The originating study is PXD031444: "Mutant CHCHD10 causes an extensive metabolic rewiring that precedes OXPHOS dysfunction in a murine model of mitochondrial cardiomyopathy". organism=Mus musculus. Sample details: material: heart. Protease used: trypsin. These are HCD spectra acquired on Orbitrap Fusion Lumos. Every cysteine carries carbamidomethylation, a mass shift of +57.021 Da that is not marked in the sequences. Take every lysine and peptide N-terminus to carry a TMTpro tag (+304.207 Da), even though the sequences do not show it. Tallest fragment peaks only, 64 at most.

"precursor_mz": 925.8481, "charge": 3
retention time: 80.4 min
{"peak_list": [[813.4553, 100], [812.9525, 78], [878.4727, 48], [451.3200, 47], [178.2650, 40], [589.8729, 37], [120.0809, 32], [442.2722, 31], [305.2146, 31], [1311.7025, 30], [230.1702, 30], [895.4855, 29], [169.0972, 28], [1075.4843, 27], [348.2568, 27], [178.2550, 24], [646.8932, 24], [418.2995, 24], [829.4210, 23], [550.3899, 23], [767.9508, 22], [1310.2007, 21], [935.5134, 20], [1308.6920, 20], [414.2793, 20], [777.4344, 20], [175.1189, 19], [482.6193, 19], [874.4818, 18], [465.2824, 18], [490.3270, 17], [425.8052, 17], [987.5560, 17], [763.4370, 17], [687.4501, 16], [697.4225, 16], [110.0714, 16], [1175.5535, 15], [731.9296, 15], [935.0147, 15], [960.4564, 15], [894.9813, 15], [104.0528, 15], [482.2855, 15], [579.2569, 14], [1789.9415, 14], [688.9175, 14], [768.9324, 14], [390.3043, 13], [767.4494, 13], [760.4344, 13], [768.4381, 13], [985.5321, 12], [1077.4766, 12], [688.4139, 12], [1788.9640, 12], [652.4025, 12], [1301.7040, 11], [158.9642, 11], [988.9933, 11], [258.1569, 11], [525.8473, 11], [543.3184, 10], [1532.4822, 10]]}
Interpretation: HTVTMIPGDGIGPELMLHVK and a sodium ion in place of a proton (+21.982 Da), position not fixed by the fragments
Conf.: toss-up, 40%
Precursor neutral mass: 2774.522 Da
Peak labels:
- 451.32: y1
- 550.39: y2
- 687.45: y3
- 731.93: y10(2+)
- 760.43: y11(2+)
- 1788.96: y14
- 894.98: y14(2+)
- 442.27: b1
- 543.32: b2
- 874.48: b5
- 987.56: b6
- 414.28: a1
- 104.05: M immonium
- 110.07: H immonium
- 305.21: whole tag
- 895.49: y14(2+) isotope